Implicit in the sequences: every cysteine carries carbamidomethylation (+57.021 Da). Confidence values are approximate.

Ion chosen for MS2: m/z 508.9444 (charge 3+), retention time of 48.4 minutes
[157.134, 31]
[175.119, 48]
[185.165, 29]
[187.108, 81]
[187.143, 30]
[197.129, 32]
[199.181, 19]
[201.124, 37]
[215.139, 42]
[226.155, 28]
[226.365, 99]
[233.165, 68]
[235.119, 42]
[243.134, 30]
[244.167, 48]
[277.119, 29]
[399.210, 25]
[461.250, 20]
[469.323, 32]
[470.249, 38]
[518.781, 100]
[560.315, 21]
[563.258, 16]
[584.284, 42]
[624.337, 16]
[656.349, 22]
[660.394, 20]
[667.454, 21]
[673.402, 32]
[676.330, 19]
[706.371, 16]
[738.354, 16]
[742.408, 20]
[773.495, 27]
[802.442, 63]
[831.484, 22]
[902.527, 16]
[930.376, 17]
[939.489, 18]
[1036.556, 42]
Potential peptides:
1. LFEVPHELVAQSR - 0.99
Molecular formula: C69H109N19O20; Calculated mass: 1523.8096 Da; Share of listed intensity explained: 33%; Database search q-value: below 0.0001; Protein match: StAR-related lipid transfer protein 13 (STARD13, Q9Y3M8); Taxon: Homo sapiens; Neutral mass: 1523.811 Da
Annotated peaks:
175.119  y_1
461.250  y_4
560.315  y_5
673.402  y_6
802.442  y_7
470.249  y_8(2+)
1036.556  y_9
518.781  y_9(2+)
706.371  y_12(2+)
233.165  a_2

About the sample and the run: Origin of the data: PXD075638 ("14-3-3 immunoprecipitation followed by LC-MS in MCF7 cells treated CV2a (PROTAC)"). Source organism: Homo sapiens. Sample details: strain: MCF7; material: cells; extract: pan-14-3-3 immunoprecipitation. Proteins were proteolysed with trypsin. Acquisition: HCD on Orbitrap Exploris 480.